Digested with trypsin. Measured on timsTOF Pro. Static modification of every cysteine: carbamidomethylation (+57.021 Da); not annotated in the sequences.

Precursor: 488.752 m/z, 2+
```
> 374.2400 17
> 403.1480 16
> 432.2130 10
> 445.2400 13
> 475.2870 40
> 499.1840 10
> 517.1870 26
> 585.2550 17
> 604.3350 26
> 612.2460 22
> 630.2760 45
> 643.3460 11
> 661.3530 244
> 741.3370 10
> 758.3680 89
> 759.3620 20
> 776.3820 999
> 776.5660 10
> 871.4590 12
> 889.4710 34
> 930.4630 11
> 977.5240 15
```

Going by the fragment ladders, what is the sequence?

The precursor has m/z 488.752 and charge 2+, which gives a neutral mass of 975.489 Da.

Here is the y series, read from the C-terminus and starting from water plus a proton (19.018):
y? 374.2400: +355.2222 = an unassigned stretch
y? 475.2870: +101.0470 = T
y? 604.3350: +129.0480 = E
y? 661.3530: +57.0180 = G
y? 776.3820: +115.0290 = D
y? 889.4710: +113.0890 = L/I
The gap from the last y ion to the whole peptide (MH+) is 87.03, which corresponds to S

Result: SLDGET<gap 355.2222>, incomplete where a mass is shown. Leu and Ile weigh the same, so both are written L.

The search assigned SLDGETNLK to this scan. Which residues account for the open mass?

Gap 355.2222 -> NLK (355.222)
The whole peptide comes to 975.487 Da, against 975.489 measured.

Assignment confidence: very high
Assigned peaks:
* 374.2400 = y3
* 403.1480 = internal DGET
* 445.2400 = y8++
* 475.2870 = y4
* 585.2550 = b6-H2O
* 604.3350 = y5
* 643.3460 = y6-H2O
* 661.3530 = y6
* 758.3680 = y7-H2O
* 759.3620 = y7-NH3
* 776.3820 = y7
* 871.4590 = y8-H2O
* 889.4710 = y8